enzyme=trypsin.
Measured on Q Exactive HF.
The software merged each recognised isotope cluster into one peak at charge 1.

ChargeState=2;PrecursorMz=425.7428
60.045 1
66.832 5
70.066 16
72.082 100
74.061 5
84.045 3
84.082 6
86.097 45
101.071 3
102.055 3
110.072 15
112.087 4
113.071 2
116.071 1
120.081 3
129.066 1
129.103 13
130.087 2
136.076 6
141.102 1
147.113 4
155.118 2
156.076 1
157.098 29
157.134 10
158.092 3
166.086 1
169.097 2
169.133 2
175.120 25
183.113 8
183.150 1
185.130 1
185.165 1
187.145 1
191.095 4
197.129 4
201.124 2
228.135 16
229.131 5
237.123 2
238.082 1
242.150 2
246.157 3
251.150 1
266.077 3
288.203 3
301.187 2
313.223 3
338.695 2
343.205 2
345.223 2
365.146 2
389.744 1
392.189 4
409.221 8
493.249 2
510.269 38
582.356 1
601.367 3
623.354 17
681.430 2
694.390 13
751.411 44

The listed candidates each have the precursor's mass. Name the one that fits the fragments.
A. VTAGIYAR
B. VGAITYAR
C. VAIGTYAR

B, namely VGAITYAR. Matched b and y ions: 5 for A, 9 for B and 5 for C.

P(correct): 99%
Annotated peaks:
175.12  y1+
246.16  y2+
409.22  y3+
510.27  y4+
623.35  y5+
694.39  y6+
751.41  y7+
157.10  b2+
228.14  b3+
158.09  y1-NH3+
229.13  y2-NH3+
338.70  y6-H2O++
129.10  a2+
101.07  internal-GA-CO
129.07  internal-GA
157.13  internal-AI-CO
185.13  internal-AI
242.15  internal-GAI
72.08  immonium V
74.06  immonium T
86.10  immonium L/I
112.09  immonium R-NH3
136.08  immonium Y